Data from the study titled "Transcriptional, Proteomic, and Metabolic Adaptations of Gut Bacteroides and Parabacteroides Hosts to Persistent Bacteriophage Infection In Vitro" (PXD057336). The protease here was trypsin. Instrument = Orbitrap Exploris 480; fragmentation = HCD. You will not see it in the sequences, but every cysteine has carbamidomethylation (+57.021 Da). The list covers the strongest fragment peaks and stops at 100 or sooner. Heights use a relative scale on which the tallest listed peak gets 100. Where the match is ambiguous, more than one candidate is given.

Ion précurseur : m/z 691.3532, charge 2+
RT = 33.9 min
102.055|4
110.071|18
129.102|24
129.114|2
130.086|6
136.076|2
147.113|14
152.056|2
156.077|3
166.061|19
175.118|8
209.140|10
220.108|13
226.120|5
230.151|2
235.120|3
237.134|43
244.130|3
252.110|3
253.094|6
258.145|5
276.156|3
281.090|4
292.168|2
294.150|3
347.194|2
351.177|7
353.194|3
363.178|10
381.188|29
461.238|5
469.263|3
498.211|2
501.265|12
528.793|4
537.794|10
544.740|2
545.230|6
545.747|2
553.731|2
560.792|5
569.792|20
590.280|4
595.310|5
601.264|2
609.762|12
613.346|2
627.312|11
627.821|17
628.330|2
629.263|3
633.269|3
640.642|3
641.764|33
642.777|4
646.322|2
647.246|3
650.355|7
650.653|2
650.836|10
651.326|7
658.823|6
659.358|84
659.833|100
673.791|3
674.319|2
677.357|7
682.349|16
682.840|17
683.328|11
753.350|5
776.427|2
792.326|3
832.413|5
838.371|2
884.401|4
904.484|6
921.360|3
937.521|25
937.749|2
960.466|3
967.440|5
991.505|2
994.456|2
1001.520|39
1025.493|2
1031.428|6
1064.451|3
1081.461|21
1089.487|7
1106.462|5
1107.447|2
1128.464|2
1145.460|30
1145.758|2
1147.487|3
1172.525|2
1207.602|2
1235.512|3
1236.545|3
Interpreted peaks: y1 +R 175.118, y8 904.484, y9 +P 1001.520, y9^2 501.265, y10^2 +H 569.792, y11^2 +D 627.312, b2 +KD 244.130, b3 +H 381.188, b6^2 +PQV 353.194, b11 1207.602, y6-64 613.346, y9-64 937.521, y9-64^2 469.263, y10-64^2 537.794, y11-64^2 595.310, b2-18 226.120, b3-18 363.178, parent-64^2 659.358, parent-18^2 682.349, parent-17^2 682.840, immonium H 110.071, immonium R 129.114
Candidate sequences: {"KDHPQVM(ox)NAAVR": 0.99}
Elemental formula: C57H96N20O18S
Monoisotopic mass: 1380.6932 Da
Intensity explained: 36%
Cleavages seen: 6 of 11
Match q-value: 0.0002
Stretches of unproven order: Q5-V6, M7-V11
Probably co-isolated: VHNMM(ox)YENAEK (2+, m/z 691.30): y1 147.113, b2 237.134, y2 276.156, y3 347.194, b3 351.177, y4 461.238, y5 590.280, b7 921.360, y9 1145.460